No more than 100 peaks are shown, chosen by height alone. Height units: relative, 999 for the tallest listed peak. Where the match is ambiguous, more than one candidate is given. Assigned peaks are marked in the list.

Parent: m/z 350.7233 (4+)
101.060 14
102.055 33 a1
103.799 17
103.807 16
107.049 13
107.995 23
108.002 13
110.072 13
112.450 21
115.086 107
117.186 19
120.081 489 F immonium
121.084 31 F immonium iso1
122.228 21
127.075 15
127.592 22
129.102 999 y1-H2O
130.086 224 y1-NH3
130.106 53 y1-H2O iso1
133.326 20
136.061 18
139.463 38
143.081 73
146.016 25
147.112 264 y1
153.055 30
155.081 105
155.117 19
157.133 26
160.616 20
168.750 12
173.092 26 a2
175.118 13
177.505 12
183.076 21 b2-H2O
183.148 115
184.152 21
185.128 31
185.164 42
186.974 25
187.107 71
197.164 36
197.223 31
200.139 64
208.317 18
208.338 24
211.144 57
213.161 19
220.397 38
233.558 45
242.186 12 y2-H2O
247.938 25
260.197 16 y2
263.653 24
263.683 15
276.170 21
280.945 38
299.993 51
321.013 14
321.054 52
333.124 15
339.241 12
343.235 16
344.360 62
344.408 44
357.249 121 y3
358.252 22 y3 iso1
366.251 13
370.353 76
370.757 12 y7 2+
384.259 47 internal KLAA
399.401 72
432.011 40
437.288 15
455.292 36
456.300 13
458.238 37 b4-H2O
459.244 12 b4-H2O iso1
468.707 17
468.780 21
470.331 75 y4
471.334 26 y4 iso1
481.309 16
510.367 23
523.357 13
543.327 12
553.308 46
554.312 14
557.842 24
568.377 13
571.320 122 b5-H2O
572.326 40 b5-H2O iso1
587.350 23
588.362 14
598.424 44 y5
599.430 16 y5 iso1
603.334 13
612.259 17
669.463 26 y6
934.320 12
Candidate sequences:
* EAFKLAAAKLPIK | very strong
Modified residues: none
Molecular formula: C67H114N16O16
Theoretical neutral mass: 1398.8599 Da
Matched intensity: 55%
Bond coverage: 7 of 12
Observed mass: 1398.864 Da
Order taken from the database: E1-A6

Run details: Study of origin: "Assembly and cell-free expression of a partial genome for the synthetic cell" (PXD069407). Recorded for this sample: material: cell-free expression reaction (PURE system); time: 16 h at 37 °C; extract: tryptic digest. Proteins were digested with trypsin. The instrument was Q Exactive.